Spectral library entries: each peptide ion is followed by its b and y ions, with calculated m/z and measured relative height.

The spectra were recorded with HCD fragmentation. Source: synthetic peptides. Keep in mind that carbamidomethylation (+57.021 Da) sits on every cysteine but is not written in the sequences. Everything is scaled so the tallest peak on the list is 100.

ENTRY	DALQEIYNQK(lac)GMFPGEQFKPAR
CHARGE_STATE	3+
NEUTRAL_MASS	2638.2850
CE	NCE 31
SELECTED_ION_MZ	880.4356
peak 175.119 42.9 (y_1)
peak 187.071 13.9 (b_2)
peak 300.155 12.9 (b_3)
peak 373.719 2.1 (y_6++)
peak 466.751 6.0 (y_8++)
peak 515.277 29.3 (y_9++)
peak 557.257 7.2 (b_5)
peak 588.812 3.1 (y_10++)
peak 618.372 0.4 (y_5)
peak 670.341 1.8 (b_6)
peak 682.843 2.7 (y_12++)
peak 746.431 0.3 (y_6)
peak 782.901 1.1 (y_13++)
peak 846.930 6.0 (y_14++)
peak 854.406 0.6 (b_14++)
peak 875.473 100.0 (y_7)
peak 903.951 4.3 (y_15++)
peak 985.483 4.9 (y_16++)
peak 1011.467 0.6 (b_17++)
peak 1029.548 13.6 (y_9)
peak 1042.025 1.3 (y_17++)
peak 1075.505 1.1 (b_9)
peak 1106.546 5.2 (y_18++)
peak 1170.576 2.4 (y_19++)
peak 1176.616 9.9 (y_10)
peak 1197.575 1.0 (b_20++)
peak 1275.622 0.7 (b_10)
peak 1307.656 1.4 (y_11)
peak 1332.643 0.5 (b_11)
peak 1364.678 5.1 (y_12)
peak 1564.794 1.6 (y_13)

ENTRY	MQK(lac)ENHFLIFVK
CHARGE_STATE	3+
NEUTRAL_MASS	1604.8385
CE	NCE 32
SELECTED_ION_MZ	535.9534
peak 147.113 100.0 (y_1)
peak 197.128 1.6 (y_3++)
peak 246.181 31.9 (y_2)
peak 253.670 3.4 (y_4++)
peak 260.106 20.7 (b_2)
peak 310.213 0.6 (y_5++)
peak 383.747 2.1 (y_6++)
peak 393.250 34.6 (y_3)
peak 420.687 20.5 (b_6++)
peak 452.276 7.1 (y_7++)
peak 460.222 7.2 (b_3)
peak 494.221 12.4 (b_7++)
peak 506.334 22.2 (y_4)
peak 550.763 14.3 (b_8++)
peak 573.819 1.9 (y_9++)
peak 589.265 1.9 (b_4)
peak 607.305 2.0 (b_9++)
peak 619.418 22.3 (y_5)
peak 673.877 47.8 (y_10++)
peak 680.840 3.3 (b_10++)
peak 703.308 1.4 (b_5)
peak 737.906 5.0 (y_11++)
peak 766.486 23.8 (y_6)
peak 840.367 6.7 (b_6)
peak 903.545 5.1 (y_7)
peak 987.435 2.8 (b_7)
peak 1017.588 7.4 (y_8)
peak 1100.519 6.7 (b_8)
peak 1146.631 6.2 (y_9)
peak 1213.603 7.6 (b_9)
peak 1346.747 0.9 (y_10)

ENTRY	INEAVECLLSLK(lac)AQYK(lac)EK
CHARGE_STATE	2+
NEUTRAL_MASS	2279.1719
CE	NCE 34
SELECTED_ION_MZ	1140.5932
peak 147.113 9.3 (y_1)
peak 228.134 62.7 (b_2)
peak 276.155 20.7 (y_2)
peak 357.177 59.6 (b_3)
peak 428.214 54.5 (b_4)
peak 476.271 80.1 (y_3)
peak 527.282 19.6 (b_5)
peak 639.335 89.6 (y_4)
peak 656.325 12.8 (b_6)
peak 767.393 34.3 (y_5)
peak 838.430 100.0 (y_6)
peak 1038.547 84.4 (y_7)
peak 1151.631 37.8 (y_8)
peak 1238.663 97.9 (y_9)
peak 1351.747 65.3 (y_10)
peak 1464.831 18.8 (y_11)
peak 1513.793 9.0 (b_13)

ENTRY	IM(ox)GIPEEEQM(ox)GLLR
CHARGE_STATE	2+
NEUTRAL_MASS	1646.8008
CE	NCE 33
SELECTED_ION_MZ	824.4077
peak 175.119 28.8 (y_1)
peak 261.127 47.9 (b_2)
peak 288.203 4.4 (y_2)
peak 318.148 72.9 (b_3)
peak 431.232 20.7 (b_4)
peak 458.309 4.3 (y_4)
peak 609.295 12.7 (y_10++)
peak 862.445 8.3 (y_7)
peak 991.488 13.0 (y_8)
peak 1217.583 100.0 (y_10)
peak 1387.689 12.3 (y_12)

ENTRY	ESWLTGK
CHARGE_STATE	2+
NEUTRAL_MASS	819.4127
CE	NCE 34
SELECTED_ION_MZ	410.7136
peak 147.113 47.0 (y_1)
peak 204.134 69.6 (y_2)
peak 217.082 2.4 (b_2)
peak 305.182 100.0 (y_3)
peak 418.266 49.1 (y_4)
peak 604.345 10.6 (y_5)
peak 691.377 5.4 (y_6)

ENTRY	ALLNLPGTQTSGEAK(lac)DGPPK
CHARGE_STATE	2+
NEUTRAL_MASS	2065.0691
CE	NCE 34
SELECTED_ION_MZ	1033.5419
peak 147.113 5.4 (y_1)
peak 185.128 26.8 (b_2)
peak 298.213 23.4 (b_3)
peak 341.218 38.9 (y_3)
peak 398.240 36.9 (y_4)
peak 412.255 45.5 (b_4)
peak 513.267 15.6 (y_5)
peak 525.340 20.2 (b_5)
peak 713.383 13.7 (y_6)
peak 771.376 32.3 (y_15++)
peak 784.420 14.9 (y_7)
peak 913.463 6.5 (y_8)
peak 970.484 11.2 (y_9)
peak 1057.516 22.9 (y_10)
peak 1158.564 29.7 (y_11)
peak 1286.622 7.6 (y_12)
peak 1387.670 8.3 (y_13)
peak 1444.691 12.2 (y_14)
peak 1541.744 100.0 (y_15)

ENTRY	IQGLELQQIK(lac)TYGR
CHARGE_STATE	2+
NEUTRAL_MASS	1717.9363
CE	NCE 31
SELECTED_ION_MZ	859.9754
peak 175.119 100.0 (y_1)
peak 232.140 34.5 (y_2)
peak 242.150 77.8 (b_2)
peak 299.171 81.1 (b_3)
peak 395.204 27.2 (y_3)
peak 412.255 15.1 (b_4)
peak 496.251 68.5 (y_4)
peak 541.298 22.5 (b_5)
peak 654.382 5.5 (b_6)
peak 696.367 49.8 (y_5)
peak 739.404 5.4 (y_12++)
peak 782.441 3.7 (b_7)
peak 809.452 13.3 (y_6)
peak 937.510 59.8 (y_7)
peak 1023.583 2.4 (b_9)
peak 1065.569 63.6 (y_8)
peak 1178.653 59.2 (y_9)
peak 1307.695 61.5 (y_10)
peak 1420.779 9.2 (y_11)
peak 1477.801 57.4 (y_12)
peak 1605.859 4.3 (y_13)

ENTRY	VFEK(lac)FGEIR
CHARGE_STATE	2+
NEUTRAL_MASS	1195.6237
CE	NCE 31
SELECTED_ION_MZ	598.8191
peak 175.119 49.0 (y_1)
peak 247.144 66.3 (b_2)
peak 288.203 45.2 (y_2)
peak 311.171 3.5 (y_5++)
peak 376.187 10.9 (b_3)
peak 411.229 17.9 (y_6++)
peak 417.246 9.3 (y_3)
peak 474.267 58.6 (y_4)
peak 475.751 1.6 (y_7++)
peak 549.285 14.0 (y_8++)
peak 576.303 5.7 (b_4)
peak 621.336 96.7 (y_5)
peak 821.452 63.2 (y_6)
peak 950.494 100.0 (y_7)
peak 1097.563 21.1 (y_8)

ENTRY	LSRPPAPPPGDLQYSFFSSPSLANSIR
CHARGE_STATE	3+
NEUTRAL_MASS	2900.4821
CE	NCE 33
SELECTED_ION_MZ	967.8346
peak 175.119 37.0 (y_1)
peak 201.123 5.7 (b_2)
peak 276.169 3.4 (b_5++)
peak 288.203 8.4 (y_2)
peak 357.224 12.3 (b_3)
peak 360.214 6.3 (b_7++)
peak 375.235 4.2 (y_3)
peak 408.740 7.5 (b_8++)
peak 429.246 9.7 (y_8++)
peak 489.278 3.4 (y_4)
peak 543.291 5.7 (b_11++)
peak 560.315 12.1 (y_5)
peak 599.833 10.7 (b_12++)
peak 622.367 57.4 (b_6)
peak 663.862 16.3 (b_13++)
peak 673.399 5.3 (y_6)
peak 719.420 11.1 (b_7)
peak 745.394 10.5 (b_14++)
peak 760.431 12.2 (y_7)
peak 788.910 11.2 (b_15++)
peak 816.473 5.3 (b_8)
peak 857.484 100.0 (y_8)
peak 862.444 6.5 (b_16++)
peak 935.978 7.6 (b_17++)
peak 944.516 44.7 (y_9)
peak 979.494 3.1 (b_18++)
peak 1031.548 87.0 (y_10)
peak 1085.574 35.5 (b_11)
peak 1092.042 9.7 (y_20++)
peak 1140.568 14.1 (y_21++)
peak 1178.616 73.5 (y_11)
peak 1198.658 15.1 (b_12)
peak 1224.613 2.6 (y_23++)
peak 1325.685 31.9 (y_12)
peak 1326.716 34.9 (b_13)
peak 1394.706 5.0 (y_26++)
peak 1412.717 38.6 (y_13)
peak 1489.780 4.5 (b_14)
peak 1575.780 15.5 (y_14)
peak 1576.812 16.0 (b_15)
peak 1703.839 2.6 (y_15)

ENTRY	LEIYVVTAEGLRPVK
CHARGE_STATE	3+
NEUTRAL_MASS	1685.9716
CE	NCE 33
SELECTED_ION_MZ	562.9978
peak 147.113 13.9 (y_1)
peak 243.134 100.0 (b_2)
peak 343.234 13.5 (y_3)
peak 356.218 11.2 (b_3)
peak 435.264 4.0 (y_8++)
peak 485.788 22.0 (y_9++)
peak 499.335 8.0 (y_4)
peak 535.322 22.2 (y_10++)
peak 584.856 31.9 (y_11++)
peak 612.419 4.3 (y_5)
peak 666.388 25.3 (y_12++)
peak 669.441 38.5 (y_6)
peak 722.930 15.1 (y_13++)
peak 787.451 5.7 (y_14++)
peak 798.483 34.6 (y_7)
peak 869.520 43.1 (y_8)
peak 970.568 88.7 (y_9)
peak 1069.636 56.2 (y_10)
peak 1168.705 22.0 (y_11)
peak 1331.768 4.6 (y_12)